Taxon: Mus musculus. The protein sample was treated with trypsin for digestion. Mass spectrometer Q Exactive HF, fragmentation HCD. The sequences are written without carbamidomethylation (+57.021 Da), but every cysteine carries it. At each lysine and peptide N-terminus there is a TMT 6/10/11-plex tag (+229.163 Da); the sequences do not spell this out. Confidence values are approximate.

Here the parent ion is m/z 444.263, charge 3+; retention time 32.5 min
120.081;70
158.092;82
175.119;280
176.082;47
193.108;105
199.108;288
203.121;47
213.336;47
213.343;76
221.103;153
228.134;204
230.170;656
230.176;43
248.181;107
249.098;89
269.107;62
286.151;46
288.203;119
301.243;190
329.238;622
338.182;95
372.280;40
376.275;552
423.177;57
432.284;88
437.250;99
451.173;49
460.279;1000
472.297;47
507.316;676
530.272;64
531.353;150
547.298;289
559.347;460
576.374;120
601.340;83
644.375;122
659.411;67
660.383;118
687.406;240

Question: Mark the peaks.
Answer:
y1 +K	376.28
y2 +M	507.32
y3 +H	644.38
b1 +V	329.24
b2 +M	460.28
b3 +V	559.35
b4 +Q	687.41
a1	301.24
a2	432.28
a3	531.35
a4	659.41
int VQ	228.13
int HM	269.11
whole tag	230.17

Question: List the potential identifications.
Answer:
#1 VMVQHMK: 0.99

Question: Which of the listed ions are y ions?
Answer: y1, y2 and y3.

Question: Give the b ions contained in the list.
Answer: b1, b2, b3 and b4.

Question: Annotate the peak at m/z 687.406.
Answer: m/z 687.406 corresponds to b4, i.e. the first 4 residues (VMVQ), charge 1+.

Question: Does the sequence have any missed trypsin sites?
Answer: None.